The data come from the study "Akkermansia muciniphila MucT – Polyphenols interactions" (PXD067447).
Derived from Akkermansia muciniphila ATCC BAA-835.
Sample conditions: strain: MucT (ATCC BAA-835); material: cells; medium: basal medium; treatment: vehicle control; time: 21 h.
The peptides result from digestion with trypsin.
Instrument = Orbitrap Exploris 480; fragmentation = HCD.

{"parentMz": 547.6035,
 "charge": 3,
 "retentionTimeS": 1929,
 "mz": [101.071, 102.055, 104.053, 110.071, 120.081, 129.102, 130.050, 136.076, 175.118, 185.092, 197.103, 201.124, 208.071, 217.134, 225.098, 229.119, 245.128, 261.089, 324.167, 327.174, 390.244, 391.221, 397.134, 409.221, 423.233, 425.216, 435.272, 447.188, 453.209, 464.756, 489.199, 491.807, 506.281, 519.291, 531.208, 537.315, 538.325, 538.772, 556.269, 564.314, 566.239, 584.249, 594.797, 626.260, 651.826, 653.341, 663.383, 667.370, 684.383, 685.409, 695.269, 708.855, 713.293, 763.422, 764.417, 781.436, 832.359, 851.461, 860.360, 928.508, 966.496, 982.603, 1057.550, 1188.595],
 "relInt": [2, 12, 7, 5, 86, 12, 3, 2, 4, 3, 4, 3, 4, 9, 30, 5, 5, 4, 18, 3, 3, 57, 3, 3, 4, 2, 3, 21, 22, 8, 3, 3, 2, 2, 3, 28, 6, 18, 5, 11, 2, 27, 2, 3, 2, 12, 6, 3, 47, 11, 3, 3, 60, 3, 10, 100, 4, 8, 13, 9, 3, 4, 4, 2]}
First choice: SHVEMEFPFFRSK (prob. 0.99)
PTMs: none; Chemical formula: C76H109N19O20S; Calculated monoisotopic mass: 1639.7817 Da; Species: Akkermansia muciniphila; Order taken from the database: S1-H2, R11-K13
Interpreted peaks: 781.44 -> y_6; 120.08 -> immonium F; 713.29 -> b_6; 391.22 -> y_6(2+); 684.38 -> y_5; 225.10 -> b_2; 537.32 -> y_4; 584.25 -> b_5; 453.21 -> b_4; 324.17 -> b_3; 860.36 -> b_7; 129.10 -> y_1-H2O; 102.06 -> immonium E; 217.13 -> internal-FP-CO; 928.51 -> y_7; 464.76 -> y_7(2+); 104.05 -> immonium M; 245.13 -> internal-FP; 110.07 -> immonium H; 229.12 -> internal-VE; 261.09 -> internal-EM; 197.10 -> a_2; 1057.55 -> y_8; 489.20 -> internal-VEME; 708.86 -> y_11(2+); 390.24 -> y_3; 763.42 -> y_6-H2O; 201.12 -> internal-VE-CO; 1188.60 -> y_9; 566.24 -> b_5-H2O; 594.80 -> y_9(2+); 425.22 -> a_4